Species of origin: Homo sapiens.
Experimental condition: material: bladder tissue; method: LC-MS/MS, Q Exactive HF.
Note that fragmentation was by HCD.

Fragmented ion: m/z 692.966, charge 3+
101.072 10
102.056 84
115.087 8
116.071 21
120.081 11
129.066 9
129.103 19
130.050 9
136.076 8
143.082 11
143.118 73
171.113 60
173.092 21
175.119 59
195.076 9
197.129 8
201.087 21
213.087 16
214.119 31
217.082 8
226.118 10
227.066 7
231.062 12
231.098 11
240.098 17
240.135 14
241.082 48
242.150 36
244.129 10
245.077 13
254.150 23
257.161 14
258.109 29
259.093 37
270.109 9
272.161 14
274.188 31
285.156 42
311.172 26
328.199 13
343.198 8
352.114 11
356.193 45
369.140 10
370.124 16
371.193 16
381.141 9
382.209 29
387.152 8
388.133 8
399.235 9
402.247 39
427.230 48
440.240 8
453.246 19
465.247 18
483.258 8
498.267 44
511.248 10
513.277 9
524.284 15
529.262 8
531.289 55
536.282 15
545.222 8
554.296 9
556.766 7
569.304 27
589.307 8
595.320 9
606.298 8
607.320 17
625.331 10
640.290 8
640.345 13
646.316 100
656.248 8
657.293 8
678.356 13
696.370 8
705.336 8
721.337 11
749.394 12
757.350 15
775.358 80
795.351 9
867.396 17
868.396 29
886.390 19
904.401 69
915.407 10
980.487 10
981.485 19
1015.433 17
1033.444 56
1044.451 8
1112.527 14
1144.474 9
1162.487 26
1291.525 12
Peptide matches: {"GLAEGTEQEEEEEDEQVR": "very high, 99%"}
Modified residues: none
Chemical formula: C82H129N23O40
Share of listed intensity explained: 58%
Source protein: N-alpha-acetyltransferase 30 (NAA30, Q147X3)
Location: 168-185
Species: Homo sapiens
Stretches of unproven order: G1-L2, G5-T6, E7-Q8
Labelled peaks: 101.07 (Q immonium), 102.06 (E immonium), 143.12 (a2), 171.11 (b2), 173.09 (internal AE-CO), 175.12 (y1), 201.09 (internal AE), 213.09 (internal TE-H2O), 217.08 (internal ED-CO), 227.07 (internal ED-H2O), 231.10 (internal TE), 240.10 (internal EQ-H2O), 241.08 (internal EE-H2O), 242.15 (b3), 245.08 (internal ED), 257.16 (y2-NH3), 258.11 (internal EQ), 259.09 (internal EE), 274.19 (y2), 343.20 (a4), 369.14 (internal EQE-H2O), 370.12 (internal EEE-H2O), 371.19 (b4), 387.15 (internal EQE), 388.13 (internal EEE), 402.25 (y3), 511.25 (b6-H2O), 513.28 (y4-H2O), 529.26 (b6), 531.29 (y4), 640.29 (b7-H2O), 646.32 (y5), 757.35 (y6-H2O), 775.36 (y6), 886.39 (y7-H2O), 904.40 (y7), 915.41 (b9), 1015.43 (y8-H2O), 1033.44 (y8), 1044.45 (b10), 1144.47 (y9-H2O), 1162.49 (y9), 1291.53 (y10)